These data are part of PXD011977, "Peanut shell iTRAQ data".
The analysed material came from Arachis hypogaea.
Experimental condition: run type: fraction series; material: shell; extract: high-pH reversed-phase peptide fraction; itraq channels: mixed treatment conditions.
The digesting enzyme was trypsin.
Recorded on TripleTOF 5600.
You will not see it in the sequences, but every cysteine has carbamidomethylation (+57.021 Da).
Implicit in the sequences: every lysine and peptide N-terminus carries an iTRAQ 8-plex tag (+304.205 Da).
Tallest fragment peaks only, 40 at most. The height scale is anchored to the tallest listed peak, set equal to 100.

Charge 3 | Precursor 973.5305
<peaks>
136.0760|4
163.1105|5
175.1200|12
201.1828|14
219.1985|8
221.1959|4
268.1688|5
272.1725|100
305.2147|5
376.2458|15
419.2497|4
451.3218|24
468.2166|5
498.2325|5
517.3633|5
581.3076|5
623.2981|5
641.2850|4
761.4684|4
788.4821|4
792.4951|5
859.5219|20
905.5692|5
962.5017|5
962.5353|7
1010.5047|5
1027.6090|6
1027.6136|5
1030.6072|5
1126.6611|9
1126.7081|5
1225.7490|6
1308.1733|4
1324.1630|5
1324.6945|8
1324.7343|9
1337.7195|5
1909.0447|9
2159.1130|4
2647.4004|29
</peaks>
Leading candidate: AVEALIEGRPNPEIDSYLIFDPR (90%)
Modified residues: only the fixed ones
Monoisotopic mass: 2917.5492 Da
Precursor mass error: +7.0 ppm
Backbone bonds with an ion: 7 of 22
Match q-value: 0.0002
Peaks accounted for:
272.17	y2
2647.40	b21
376.25	b1
175.12	y1
1909.04	b15
305.21	intact tag
1030.61	b7
788.48	b5
136.08	immonium Y
2159.11	b17